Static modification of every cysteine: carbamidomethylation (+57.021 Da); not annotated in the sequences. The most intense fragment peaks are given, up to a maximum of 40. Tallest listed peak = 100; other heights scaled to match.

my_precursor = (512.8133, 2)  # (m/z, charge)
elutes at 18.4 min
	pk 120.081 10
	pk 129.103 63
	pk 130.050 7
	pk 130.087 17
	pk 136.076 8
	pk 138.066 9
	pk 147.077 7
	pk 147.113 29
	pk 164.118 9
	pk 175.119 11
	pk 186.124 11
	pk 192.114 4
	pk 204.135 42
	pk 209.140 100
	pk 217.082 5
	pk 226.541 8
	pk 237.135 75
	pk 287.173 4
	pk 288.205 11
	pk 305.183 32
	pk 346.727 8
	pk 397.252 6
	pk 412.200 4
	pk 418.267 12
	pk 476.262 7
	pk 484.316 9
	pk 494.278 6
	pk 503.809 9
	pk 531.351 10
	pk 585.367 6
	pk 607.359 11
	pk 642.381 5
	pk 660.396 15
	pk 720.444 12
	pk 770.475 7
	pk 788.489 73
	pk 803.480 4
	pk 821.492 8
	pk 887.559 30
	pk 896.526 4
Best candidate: HVKELLTGK
Conf.: 0.99
Modifications: none | Chemical formula: C46H81N13O13 | Calculated monoisotopic mass: 1023.6077 Da | Mass error: +4.3 ppm | Bond coverage: 8 of 8 | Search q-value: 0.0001 | Source protein: Uridine kinase (Ferpe_0500, H9UAU5) | Organism: Fervidobacterium pennivorans | Measured neutral mass: 1023.612 Da | Order not shown by the fragments: none
Identified fragments: 129.103 [y1-H2O]; 130.087 [y1-NH3]; 147.113 [y1]; 186.124 [y2-H2O]; 204.135 [y2]; 209.140 [a2]; 237.135 [b2]; 287.173 [y3-H2O]; 305.183 [y3]; 418.267 [y4]; 476.262 [b4-H2O]; 484.316 [internal KELL]; 494.278 [b4]; 503.809 [p-H2O++]; 531.351 [y5]; 607.359 [b5]; 642.381 [y6-H2O]; 660.396 [y6]; 720.444 [b6]; 770.475 [y7-H2O]; 788.489 [y7]; 803.480 [b7-H2O]; 821.492 [b7]; 887.559 [y8]

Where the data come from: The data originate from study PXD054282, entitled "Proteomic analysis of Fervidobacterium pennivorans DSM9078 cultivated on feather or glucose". Species sampled: Fervidobacterium pennivorans DSM 9078. The sample was digested using trypsin. The mass spectrometer was Orbitrap Exploris 480.